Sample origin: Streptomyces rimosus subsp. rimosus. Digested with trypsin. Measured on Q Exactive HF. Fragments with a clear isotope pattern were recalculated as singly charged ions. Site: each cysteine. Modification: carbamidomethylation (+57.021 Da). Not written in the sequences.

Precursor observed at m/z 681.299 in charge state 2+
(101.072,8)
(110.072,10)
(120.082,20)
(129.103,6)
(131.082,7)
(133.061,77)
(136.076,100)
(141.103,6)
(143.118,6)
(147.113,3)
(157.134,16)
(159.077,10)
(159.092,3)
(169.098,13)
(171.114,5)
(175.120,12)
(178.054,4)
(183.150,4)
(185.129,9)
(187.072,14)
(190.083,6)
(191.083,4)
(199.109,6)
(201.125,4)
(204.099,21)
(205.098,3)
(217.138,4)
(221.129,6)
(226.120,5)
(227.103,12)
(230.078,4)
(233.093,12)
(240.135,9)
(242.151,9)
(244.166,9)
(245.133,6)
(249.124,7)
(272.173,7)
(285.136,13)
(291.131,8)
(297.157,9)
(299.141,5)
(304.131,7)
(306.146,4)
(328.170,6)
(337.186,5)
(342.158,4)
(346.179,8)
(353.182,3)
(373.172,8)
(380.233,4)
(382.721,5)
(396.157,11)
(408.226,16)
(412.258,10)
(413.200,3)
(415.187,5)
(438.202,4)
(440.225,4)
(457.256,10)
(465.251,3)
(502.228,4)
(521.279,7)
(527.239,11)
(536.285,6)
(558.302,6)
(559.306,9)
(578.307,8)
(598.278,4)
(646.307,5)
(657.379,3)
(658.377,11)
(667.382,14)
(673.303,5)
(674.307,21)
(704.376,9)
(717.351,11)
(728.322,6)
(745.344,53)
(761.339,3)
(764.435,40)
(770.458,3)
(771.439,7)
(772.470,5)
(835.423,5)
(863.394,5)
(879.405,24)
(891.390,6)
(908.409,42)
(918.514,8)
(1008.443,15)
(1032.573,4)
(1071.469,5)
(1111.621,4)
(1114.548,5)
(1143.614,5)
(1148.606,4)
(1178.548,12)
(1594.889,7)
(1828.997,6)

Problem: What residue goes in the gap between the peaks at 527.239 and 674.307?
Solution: Gap of 147.068 observed, consistent with residue mass 147.068 for phenylalanine (F).

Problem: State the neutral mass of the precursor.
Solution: The m/z less the proton mass (1.00728), all multiplied by 2, is 1360.583 Da.

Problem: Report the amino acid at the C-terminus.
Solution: Asparagine, N.

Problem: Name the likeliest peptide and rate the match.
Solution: FHGANFAYYSAN - firm

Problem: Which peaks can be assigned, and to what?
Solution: 133.061: y1, 204.099: y2, 291.131: y3, 285.136: b2, 342.158: b3, 527.239: b5, 674.307: b6, 745.344: b7, 373.172: b7++, 908.409: b8, 1071.469: b9, 187.072: y2-NH3, 728.322: b7-NH3, 891.390: b8-NH3, 717.351: a7, 131.082: internal SA-CO, 159.077: internal SA, 110.072: immonium H, 120.082: immonium F, 136.076: immonium Y

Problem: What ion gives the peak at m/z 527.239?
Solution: For m/z 527.239, the assignment is b5: the first 5 residues (FHGAN), charge 1+.

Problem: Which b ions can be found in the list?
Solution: b2, b3, b5, b6, b7, b8 and b9.